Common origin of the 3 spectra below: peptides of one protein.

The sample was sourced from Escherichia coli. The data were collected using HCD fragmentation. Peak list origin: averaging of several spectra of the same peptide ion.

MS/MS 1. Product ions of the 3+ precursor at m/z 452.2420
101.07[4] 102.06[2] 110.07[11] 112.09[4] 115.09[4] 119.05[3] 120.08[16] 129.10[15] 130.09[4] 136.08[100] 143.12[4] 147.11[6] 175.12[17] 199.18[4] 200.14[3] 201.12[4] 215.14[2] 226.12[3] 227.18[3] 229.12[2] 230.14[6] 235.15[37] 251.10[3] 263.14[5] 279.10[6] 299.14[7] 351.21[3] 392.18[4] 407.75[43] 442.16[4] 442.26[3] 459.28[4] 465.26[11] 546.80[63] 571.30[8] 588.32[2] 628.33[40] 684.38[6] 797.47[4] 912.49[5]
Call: VYYDLLEQRR
Est. probability: 99%
Matched peaks: 175.12: y1 +R, 459.28: y3 +QR, 230.14: y3^2+, 588.32: y4 +E, 351.21: y5^2+ +L, 407.75: y6^2+ +L, 465.26: y7^2+ +D, 546.80: y8^2+ +Y, 628.33: y9^2+ +Y, 263.14: b2 +VY, 442.26: y3-17, 571.30: y4-17, 684.38: y5-17, 797.47: y6-17, 912.49: y7-17, 235.15: a2, 199.18: internal-LL-28, 201.12: internal-DL-28, 227.18: internal-LL, 229.12: internal-DL, 251.10: internal-YD-28, 279.10: internal-YD, 392.18: internal-YDL, 442.16: internal-YYD, 101.07: immonium Q, 102.06: immonium E, 112.09: immonium R-17, 136.08: immonium Y

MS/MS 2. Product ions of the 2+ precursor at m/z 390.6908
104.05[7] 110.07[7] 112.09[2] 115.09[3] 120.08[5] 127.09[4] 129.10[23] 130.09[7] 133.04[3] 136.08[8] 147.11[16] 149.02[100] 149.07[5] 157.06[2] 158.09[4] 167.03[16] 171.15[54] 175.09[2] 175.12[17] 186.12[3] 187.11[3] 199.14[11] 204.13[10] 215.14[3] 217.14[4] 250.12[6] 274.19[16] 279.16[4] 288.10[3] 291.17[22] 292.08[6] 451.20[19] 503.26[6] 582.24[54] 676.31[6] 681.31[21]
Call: VVMC[Carbamidomethyl]SGK
Est. probability: 99%
Matched peaks: 147.11: y1 +K, 204.13: y2 +G, 291.17: y3 +S, 451.20: y4 +C[Carbamidomethyl], 582.24: y5 +M, 681.31: y6 +V, 199.14: b2 +VV, 129.10: y1-18, 130.09: y1-17, 186.12: y2-18, 187.11: y2-17, 171.15: a2, 292.08: internal-MC[Carbamidomethyl], 104.05: immonium M, 133.04: immonium C(cam)

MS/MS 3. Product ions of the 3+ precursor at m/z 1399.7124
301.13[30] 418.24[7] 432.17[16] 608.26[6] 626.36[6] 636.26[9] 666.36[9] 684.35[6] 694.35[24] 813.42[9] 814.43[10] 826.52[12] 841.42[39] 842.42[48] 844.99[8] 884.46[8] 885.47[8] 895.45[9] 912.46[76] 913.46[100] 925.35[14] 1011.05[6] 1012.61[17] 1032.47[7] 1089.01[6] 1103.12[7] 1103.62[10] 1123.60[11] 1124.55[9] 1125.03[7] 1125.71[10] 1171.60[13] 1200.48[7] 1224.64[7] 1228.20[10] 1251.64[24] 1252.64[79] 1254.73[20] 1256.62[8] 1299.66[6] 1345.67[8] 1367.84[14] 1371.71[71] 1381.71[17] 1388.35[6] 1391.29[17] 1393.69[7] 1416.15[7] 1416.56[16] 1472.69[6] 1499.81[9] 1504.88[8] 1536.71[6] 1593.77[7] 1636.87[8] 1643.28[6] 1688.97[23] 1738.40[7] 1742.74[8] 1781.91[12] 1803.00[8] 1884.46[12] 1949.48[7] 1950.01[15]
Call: YHMGFSSDFQTDGGLVHLALAFNPSHLEIVSPVVIGSVR
Est. probability: 99%
Matched peaks: 418.24: y4, 826.52: y8, 1012.61: y10 +VS, 1125.71: y11 +I, 1254.73: y12 +E, 1367.84: y13 +L, 1504.88: y14 +H, 1688.97: y16 +PS, 844.99: y16^2+, 1803.00: y17 +N, 1011.05: y19^2+ +AF, 1103.12: y21^2+ +AL, 1228.20: y23^2+ +HL, 1391.29: y27^2+, 1636.87: y31^2+, 1299.66: y37^3+, 301.13: b2 +YH, 432.17: b3 +M, 636.26: b5 +GF, 925.35: b8 +SSD, 1200.48: b10 +FQ, 1416.56: b12 +TD, 1742.74: b16, 1032.47: b19^2+ +HLA, 1089.01: b20^2+ +L, 1536.71: b28^2+, 608.26: a5, 1393.69: p-18^3+, 1103.62: y21^2+ M+1

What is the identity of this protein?
2-oxoglutarate dehydrogenase E1 component (sucA, P0AFG3).

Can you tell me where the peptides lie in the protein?
YHMGFSSDFQTDGGLVHLALAFNPSHLEIVSPVVIGSVR (297-335), VVMCSGK (817-823), VYYDLLEQRR (824-833).

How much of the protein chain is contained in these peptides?
Covered: 56 of 933 residues = 6%.